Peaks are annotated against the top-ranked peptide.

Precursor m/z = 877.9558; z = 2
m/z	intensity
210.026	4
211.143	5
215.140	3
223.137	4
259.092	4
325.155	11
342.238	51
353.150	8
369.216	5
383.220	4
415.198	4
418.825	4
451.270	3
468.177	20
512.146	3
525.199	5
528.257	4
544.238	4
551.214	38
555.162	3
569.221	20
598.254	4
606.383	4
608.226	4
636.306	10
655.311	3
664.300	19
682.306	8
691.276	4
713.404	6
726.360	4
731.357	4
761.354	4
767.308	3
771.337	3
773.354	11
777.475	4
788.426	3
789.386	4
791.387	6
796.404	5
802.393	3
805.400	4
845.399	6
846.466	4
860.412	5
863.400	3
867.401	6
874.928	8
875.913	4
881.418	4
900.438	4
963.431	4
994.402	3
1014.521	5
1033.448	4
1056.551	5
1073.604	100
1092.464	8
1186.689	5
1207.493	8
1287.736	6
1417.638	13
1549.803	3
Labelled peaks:
y10: 1073.604
y11 +I: 1186.689
y12 +T: 1287.736
b2 +(ac)-YF: 353.150
b3 +D: 468.177
b4 +T: 569.221
b5 +I: 682.306
y3-NH3: 342.238
b4-H2O: 551.214
b5-H2O: 664.300
b6-H2O: 761.354
b7-H2O: 860.412
a2: 325.155
internal-IP: 211.143
internal-TI: 215.140
Suggested sequence: (ac)-YFDTIPVASSIC(cam)VLK (confidence 0.40)

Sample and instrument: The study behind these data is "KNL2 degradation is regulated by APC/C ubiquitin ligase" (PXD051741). Sample origin: Arabidopsis thaliana. Sample conditions: extract: IgG bead affinity purification, in-gel tryptic digest. The peptides result from digestion with trypsin. The experiment used maXis as its mass spectrometer.